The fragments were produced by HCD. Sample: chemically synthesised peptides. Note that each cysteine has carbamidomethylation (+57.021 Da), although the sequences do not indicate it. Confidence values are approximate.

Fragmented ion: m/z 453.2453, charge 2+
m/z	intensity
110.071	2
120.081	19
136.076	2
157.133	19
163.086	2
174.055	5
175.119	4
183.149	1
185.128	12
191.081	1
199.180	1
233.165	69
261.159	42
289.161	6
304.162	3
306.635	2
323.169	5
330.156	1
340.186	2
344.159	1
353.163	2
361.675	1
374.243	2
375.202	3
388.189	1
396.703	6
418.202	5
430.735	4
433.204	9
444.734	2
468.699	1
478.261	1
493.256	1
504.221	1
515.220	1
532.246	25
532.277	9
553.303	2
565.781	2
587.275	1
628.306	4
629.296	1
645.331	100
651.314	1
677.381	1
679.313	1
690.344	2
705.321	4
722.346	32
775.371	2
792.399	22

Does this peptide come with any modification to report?
No reportable modification.

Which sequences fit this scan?
LFLNENR [0.99]

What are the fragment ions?
645.331 -> y5, 233.165 -> a2, 261.159 -> b2, 532.246 -> y4, 792.399 -> y6, 120.081 -> imm F, 289.161 -> y2, 396.703 -> y6 2+, 418.202 -> y3, 323.169 -> y5 2+, 175.119 -> y1, 628.306 -> y5-NH3, 375.202 -> int. FLN, 374.243 -> b3, 444.734 -> precursor-NH3 2+, 775.371 -> y6-NH3, 515.220 -> y4-NH3, 388.189 -> y6-NH3 2+

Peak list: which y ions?
y1, y2, y3, y4, y5 and y6.

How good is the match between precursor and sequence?
Taking 453.2456 as the calculated m/z, the error equals -0.7 ppm.